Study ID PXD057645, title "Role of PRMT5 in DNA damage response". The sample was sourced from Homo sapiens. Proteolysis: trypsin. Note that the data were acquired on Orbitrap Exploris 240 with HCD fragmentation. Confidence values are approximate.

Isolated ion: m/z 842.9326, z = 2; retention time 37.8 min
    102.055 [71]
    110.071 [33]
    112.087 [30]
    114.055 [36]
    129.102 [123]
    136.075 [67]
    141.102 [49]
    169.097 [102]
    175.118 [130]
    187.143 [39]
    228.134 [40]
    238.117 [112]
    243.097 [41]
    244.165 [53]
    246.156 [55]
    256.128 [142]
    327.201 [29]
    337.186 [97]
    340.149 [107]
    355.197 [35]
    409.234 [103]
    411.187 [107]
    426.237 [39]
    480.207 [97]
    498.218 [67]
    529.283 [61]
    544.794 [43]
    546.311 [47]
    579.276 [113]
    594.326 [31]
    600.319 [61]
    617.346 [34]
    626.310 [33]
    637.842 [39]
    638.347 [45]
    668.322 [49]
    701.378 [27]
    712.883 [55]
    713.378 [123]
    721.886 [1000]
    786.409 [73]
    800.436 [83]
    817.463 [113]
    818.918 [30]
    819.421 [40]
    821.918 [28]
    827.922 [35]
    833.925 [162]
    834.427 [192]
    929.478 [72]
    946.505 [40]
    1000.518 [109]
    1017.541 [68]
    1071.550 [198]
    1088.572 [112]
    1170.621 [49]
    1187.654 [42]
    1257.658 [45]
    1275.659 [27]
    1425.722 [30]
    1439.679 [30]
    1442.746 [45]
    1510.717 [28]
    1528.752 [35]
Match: [+42.0106]-AEPASVAAESLAGSRAR
Confidence: 99%
Modifications: acetylation on the N-terminus | Chemical formula: C69H117N23O26 | Calculated mass: 1683.8540 Da | Precursor mass error: -2.0 ppm | Cleavages seen: 13 of 16 | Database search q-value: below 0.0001 | Source protein: Exosome complex component RRP40 (EXOSC3, Q9NQT5) | Residues: 2-18 | Precursor neutral mass: 1683.851 Da | Order not fixed by the main ion series: S10-L11, G13-R15
Identified fragments: 175.118 y1; 246.156 y2; 546.311 y5; 617.346 y6; 817.463 y8; 409.234 y8++; 946.505 y9; 1017.541 y10; 1088.572 y11; 544.794 y11++; 1187.654 y12; 594.326 y12++; 637.842 y13++; 721.886 y15++; 786.409 y16++; 114.055 b1; 243.097 b2; 340.149 b3; 411.187 b4; 498.218 b5; 668.322 b7; 529.283 y5-NH3; 600.319 y6-NH3; 800.436 y8-NH3; 929.478 y9-NH3; 1000.518 y10-NH3; 1071.550 y11-NH3; 1170.621 y12-NH3; 1257.658 y13-NH3; 712.883 y15-H2O++; 713.378 y15-NH3++; 480.207 b5-H2O; 579.276 b6-H2O; 833.925 prec-H2O++; 834.427 prec-NH3++; 141.102 int(PA-CO); 169.097 int(PA); 238.117 int(PAS-H2O); 256.128 int(PAS); 355.197 int(PASV); 426.237 int(PASVA); 102.055 imm(E); 112.087 imm(R-NH3); 638.347 y13++ M+1